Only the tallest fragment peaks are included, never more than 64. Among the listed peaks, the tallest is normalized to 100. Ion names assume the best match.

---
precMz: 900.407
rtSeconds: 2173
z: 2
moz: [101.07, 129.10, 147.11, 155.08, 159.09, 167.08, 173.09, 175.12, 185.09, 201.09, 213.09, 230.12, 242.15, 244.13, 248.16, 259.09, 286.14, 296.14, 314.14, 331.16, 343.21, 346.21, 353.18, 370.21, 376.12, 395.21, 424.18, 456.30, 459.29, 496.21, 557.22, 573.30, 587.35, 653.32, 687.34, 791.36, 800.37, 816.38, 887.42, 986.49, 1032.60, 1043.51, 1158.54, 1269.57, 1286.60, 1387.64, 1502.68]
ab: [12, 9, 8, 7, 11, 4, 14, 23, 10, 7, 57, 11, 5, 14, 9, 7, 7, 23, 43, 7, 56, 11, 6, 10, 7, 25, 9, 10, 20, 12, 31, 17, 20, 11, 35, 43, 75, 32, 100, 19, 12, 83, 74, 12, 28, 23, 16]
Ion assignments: 175.12: y1 +R; 343.21: y3 +PA; 573.30: y5 +ET; 687.34: y6 +N; 816.38: y7 +E; 887.42: y8 +A; 986.49: y9 +V; 1043.51: y10 +G; 1158.54: y11 +N[+0.9840]; 1286.60: y12 +Q; 1387.64: y13 +T; 1502.68: y14 +D; 800.37: y15 2+ +P; 201.09: b2 +EA; 1269.57: y12-NH3; 791.36: y15-H2O 2+; 496.21: b5-H2O; 173.09: a2; 185.09: int(PD-CO); 213.09: int(PD); 314.14: int(PDT); 557.22: int(PDTQN[+0.9840]); 101.07: imm. Q
Leading candidate: EAPDTQN[+0.9840]GVAENETPAR 99%
Mods: deamidation on N7
Calculated mass: 1798.7970 Da

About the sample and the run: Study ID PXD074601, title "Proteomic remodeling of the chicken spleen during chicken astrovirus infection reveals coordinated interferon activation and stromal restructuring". The sample comes from Gallus gallus. Recorded for this sample: strain: specific-pathogen-free White Leghorn; material: spleen; time: 4 days post-infection. Proteins were cut into peptides with trypsin. The mass spectrometer was Q Exactive.